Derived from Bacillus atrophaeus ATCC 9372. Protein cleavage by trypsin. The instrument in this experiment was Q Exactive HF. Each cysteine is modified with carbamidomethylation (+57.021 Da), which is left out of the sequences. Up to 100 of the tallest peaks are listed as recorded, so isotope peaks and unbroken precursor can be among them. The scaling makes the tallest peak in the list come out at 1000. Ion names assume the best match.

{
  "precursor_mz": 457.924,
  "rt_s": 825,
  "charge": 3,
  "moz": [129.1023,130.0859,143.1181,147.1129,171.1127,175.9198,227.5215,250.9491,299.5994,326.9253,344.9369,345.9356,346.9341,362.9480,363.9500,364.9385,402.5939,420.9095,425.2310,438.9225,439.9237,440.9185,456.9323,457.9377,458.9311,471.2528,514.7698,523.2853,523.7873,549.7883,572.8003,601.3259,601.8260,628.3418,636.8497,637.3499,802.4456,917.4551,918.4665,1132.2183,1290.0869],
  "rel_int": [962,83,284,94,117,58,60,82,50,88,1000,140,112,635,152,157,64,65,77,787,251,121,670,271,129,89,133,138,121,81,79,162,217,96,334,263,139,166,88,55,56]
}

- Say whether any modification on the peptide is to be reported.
  No modifications to list.

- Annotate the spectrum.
  147.1129: y1, 802.4456: y7, 523.2853: y9(2+), 601.3259: y11(2+), 636.8497: y12(2+), 171.1127: b2, 129.1023: y1-18, 130.0859: y1-17, 471.2528: y4-18, 514.7698: y9-17(2+), 628.3418: y12-17(2+), 143.1181: a2, 523.7873: y9(2+) isotope, 601.8260: y11(2+) isotope, 637.3499: y12(2+) isotope

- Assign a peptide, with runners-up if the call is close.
  VAGVKDANKENVK
Confidence: very high, 99%

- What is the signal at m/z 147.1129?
  The ion observed at m/z 147.1129 is y1. It represents the last residue (K), charge 1+.

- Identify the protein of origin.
  Cytochrome c oxidase subunit 2 (BATR1942_05220, A0ABM5LVZ4), residues 302 to 314.

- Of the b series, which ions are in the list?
  b2.

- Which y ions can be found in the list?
  y1, y7, y9, y11 and y12.